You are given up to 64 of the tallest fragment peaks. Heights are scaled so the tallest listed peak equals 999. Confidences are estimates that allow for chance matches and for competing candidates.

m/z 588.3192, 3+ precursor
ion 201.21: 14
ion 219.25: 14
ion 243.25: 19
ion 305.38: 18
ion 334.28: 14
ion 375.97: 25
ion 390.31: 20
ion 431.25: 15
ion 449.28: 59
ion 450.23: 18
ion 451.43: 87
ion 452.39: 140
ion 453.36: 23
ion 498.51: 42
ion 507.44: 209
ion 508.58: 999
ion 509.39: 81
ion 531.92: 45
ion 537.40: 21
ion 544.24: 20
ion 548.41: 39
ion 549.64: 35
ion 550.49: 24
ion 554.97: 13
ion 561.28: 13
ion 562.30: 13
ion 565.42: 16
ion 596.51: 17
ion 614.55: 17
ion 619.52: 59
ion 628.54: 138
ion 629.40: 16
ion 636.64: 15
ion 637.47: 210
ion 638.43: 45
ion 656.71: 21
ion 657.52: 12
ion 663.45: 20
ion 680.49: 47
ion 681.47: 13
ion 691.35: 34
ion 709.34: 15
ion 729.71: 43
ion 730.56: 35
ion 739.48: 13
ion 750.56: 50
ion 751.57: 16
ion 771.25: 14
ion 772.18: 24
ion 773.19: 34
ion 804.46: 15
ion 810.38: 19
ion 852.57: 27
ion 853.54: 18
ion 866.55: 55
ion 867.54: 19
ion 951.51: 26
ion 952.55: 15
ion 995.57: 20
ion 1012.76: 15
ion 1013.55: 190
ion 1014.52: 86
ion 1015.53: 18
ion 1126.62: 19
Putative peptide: [+304.2054]-FIDGEM[+15.9949]LEGK[+304.2054] 99%
Monoisotopic mass: 1761.9432 Da; Mass error: -4.2 ppm; Intensity explained: 74%; Backbone bonds with an ion: 7 of 9; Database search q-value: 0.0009; Precursor neutral mass: 1761.936 Da; Order not fixed by the main ion series: I2-D3, G4-E5
Marked peaks:
| m/z | ion |
|---|---|
| 375.97 | y(4)^2 |
| 449.28 | y(5)^2 |
| 451.43 | y(1) |
| 452.39 | b(1) |
| 453.36 | b(1) M+1 |
| 498.51 | b(6)-H2O^2 |
| 507.44 | b(6)^2 |
| 508.58 | y(2) |
| 509.39 | y(2) M+1 |
| 537.40 | a(2) |
| 628.54 | b(8)^2 |
| 637.47 | y(3) |
| 638.43 | y(3) M+1 |
| 680.49 | b(3) |
| 681.47 | b(3) M+1 |
| 750.56 | y(4) |
| 751.57 | y(4) M+1 |
| 866.55 | b(5) |
| 867.54 | b(5) M+1 |
| 995.57 | b(6)-H2O |
| 1013.55 | b(6) |
| 1014.52 | b(6) M+1 |
| 1126.62 | b(7) |

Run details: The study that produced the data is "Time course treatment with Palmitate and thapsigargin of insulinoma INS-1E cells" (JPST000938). The sample is from Rattus rattus. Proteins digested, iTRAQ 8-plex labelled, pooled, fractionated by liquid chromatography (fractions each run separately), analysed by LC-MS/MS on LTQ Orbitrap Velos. Sample details: material: INS-1E insulinoma cells; strain: INS-1E. Digestion: trypsin. Note that the data were acquired on LTQ Orbitrap Velos with CID fragmentation. Low-resolution MS/MS; allow 0.5 m/z on fragment masses.